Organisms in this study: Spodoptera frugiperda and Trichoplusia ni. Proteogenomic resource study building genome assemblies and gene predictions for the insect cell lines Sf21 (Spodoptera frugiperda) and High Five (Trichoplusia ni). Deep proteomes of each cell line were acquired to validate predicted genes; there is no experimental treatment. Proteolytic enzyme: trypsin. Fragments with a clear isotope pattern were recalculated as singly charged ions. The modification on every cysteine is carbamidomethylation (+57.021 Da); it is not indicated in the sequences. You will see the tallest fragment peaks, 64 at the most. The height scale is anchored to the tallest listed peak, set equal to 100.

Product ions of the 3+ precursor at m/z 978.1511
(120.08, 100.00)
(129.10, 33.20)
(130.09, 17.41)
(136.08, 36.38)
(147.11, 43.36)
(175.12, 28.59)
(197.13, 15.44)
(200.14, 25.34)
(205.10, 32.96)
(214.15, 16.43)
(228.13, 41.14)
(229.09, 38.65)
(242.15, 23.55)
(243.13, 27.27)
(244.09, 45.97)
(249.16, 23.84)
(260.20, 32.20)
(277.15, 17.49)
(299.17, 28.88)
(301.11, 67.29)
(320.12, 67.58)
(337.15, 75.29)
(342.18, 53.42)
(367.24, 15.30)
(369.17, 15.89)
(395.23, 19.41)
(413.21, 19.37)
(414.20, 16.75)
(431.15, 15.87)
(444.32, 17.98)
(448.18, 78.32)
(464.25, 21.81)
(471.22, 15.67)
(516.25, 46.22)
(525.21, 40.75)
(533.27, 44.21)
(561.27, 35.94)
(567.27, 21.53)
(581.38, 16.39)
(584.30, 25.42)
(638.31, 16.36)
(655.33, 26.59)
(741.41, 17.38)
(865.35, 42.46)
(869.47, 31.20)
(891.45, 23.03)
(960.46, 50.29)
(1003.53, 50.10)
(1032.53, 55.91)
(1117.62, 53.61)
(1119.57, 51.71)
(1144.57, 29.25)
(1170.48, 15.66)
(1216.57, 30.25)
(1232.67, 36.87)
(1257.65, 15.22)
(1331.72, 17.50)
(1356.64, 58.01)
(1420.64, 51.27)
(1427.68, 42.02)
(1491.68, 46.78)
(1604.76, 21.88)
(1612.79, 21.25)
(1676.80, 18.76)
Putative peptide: FGDQILEINNIALAGM(+15.99)TMDQCHAILK
Estimated confidence: 0.40
Alternative assignments: FGDQILEINNIALAGM(+15.99)TMDQCHALLK (prob. 0.40); FGDQILEINNIALAGMTM(+15.99)DQCHAILK (prob. 0.15)
Precursor neutral mass: 2931.431 Da
Matched peaks for the first candidate:
(120.08, 100.00) = immonium F
(129.10, 33.20) = y1-18
(130.09, 17.41) = y1-17
(136.08, 36.38) = unassigned
(147.11, 43.36) = y1
(175.12, 28.59) = unassigned
(197.13, 15.44) = unassigned
(200.14, 25.34) = unassigned
(205.10, 32.96) = b2
(214.15, 16.43) = unassigned
(228.13, 41.14) = unassigned
(229.09, 38.65) = unassigned
(242.15, 23.55) = LAG internal
(243.13, 27.27) = unassigned
(244.09, 45.97) = unassigned
(249.16, 23.84) = unassigned
(260.20, 32.20) = y2
(277.15, 17.49) = unassigned
(299.17, 28.88) = NIA internal
(301.11, 67.29) = GDQ internal
(320.12, 67.58) = b3
(337.15, 75.29) = unassigned
(342.18, 53.42) = INN internal
(367.24, 15.30) = unassigned
(369.17, 15.89) = unassigned
(395.23, 19.41) = unassigned
(413.21, 19.37) = NNIA internal
(414.20, 16.75) = GDQI internal
(431.15, 15.87) = b4-17
(444.32, 17.98) = y4
(448.18, 78.32) = b4
(464.25, 21.81) = unassigned
(471.22, 15.67) = EINN internal
(516.25, 46.22) = unassigned
(525.21, 40.75) = unassigned
(533.27, 44.21) = a5
(561.27, 35.94) = b5
(567.27, 21.53) = unassigned
(581.38, 16.39) = y5
(584.30, 25.42) = unassigned
(638.31, 16.36) = unassigned
(655.33, 26.59) = unassigned
(741.41, 17.38) = y6
(865.35, 42.46) = unassigned
(869.47, 31.20) = y7
(891.45, 23.03) = unassigned
(960.46, 50.29) = unassigned
(1003.53, 50.10) = unassigned
(1032.53, 55.91) = unassigned
(1117.62, 53.61) = unassigned
(1119.57, 51.71) = unassigned
(1144.57, 29.25) = b10
(1170.48, 15.66) = unassigned
(1216.57, 30.25) = y10
(1232.67, 36.87) = unassigned
(1257.65, 15.22) = b11
(1331.72, 17.50) = unassigned
(1356.64, 58.01) = y12-64
(1420.64, 51.27) = y12
(1427.68, 42.02) = y13-64
(1491.68, 46.78) = y13
(1604.76, 21.88) = y14
(1612.79, 21.25) = unassigned
(1676.80, 18.76) = unassigned